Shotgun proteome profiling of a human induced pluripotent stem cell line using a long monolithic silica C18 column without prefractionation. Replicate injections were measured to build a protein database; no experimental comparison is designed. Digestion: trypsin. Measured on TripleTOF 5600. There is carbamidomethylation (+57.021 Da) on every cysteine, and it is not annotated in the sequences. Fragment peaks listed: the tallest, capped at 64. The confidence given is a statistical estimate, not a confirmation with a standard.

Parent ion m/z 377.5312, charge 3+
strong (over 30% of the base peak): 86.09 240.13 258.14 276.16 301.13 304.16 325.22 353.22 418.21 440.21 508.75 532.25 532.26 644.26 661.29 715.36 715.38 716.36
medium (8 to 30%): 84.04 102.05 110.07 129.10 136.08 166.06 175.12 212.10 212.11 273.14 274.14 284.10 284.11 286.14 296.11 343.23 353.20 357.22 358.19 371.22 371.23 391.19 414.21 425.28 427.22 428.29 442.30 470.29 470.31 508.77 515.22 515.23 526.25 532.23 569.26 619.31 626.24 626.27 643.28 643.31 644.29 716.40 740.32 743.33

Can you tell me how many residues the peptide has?
Its length is 10 residues.

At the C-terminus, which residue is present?
Arginine, written R.

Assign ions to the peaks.
84.04	imm(E-H2O)
86.09	imm(L/I)
102.05	imm(E)
175.12	y1
240.13	b3-H2O
258.14	b3
304.16	y2
343.23	a4
353.22	b4-H2O
371.23	b4
418.21	y3
442.30	a5
470.29	b5
515.22	y4-NH3
532.25	y4
643.28	y5-H2O
644.26	y5-NH3
661.29	y5
743.33	y6-NH3

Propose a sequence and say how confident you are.
LGSLVENNER, probability 99%

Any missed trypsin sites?
None.

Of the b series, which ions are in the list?
b3, b4 and b5.